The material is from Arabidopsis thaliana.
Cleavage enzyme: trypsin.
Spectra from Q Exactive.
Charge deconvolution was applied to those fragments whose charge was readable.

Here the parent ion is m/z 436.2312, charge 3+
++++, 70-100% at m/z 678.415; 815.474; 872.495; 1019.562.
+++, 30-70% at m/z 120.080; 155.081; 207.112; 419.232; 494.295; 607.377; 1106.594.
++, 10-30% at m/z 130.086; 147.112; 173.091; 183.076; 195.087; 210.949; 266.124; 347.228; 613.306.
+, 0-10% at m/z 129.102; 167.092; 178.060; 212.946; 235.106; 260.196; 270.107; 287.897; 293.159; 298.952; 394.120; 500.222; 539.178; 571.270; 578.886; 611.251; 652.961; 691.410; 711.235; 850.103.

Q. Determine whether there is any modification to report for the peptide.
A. No, nothing to report.

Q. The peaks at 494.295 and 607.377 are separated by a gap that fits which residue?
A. A residue mass of 113.084, that of leucine or isoleucine (L/I), matches the observed gap of 113.082.

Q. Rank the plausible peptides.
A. EASFGHAIFSIK
Posterior probability: 0.99

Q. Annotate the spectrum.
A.
immonium F 120.080
y1-H2O 129.102
y1-NH3 130.086
y1 147.112
int(GH-CO) 167.092
a2 173.091
b2-H2O 183.076
int(GH) 195.087
int(SF-CO) 207.112
int(SF) 235.106
y2 260.196
int(GHA) 266.124
b3-H2O 270.107
y3 347.228
y4 494.295
y5 607.377
b6-H2O 611.251
y6 678.415
y7 815.474
y8 872.495
y9 1019.562
y10 1106.594

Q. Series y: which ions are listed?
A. y1, y2, y3, y4, y5, y6, y7, y8, y9 and y10.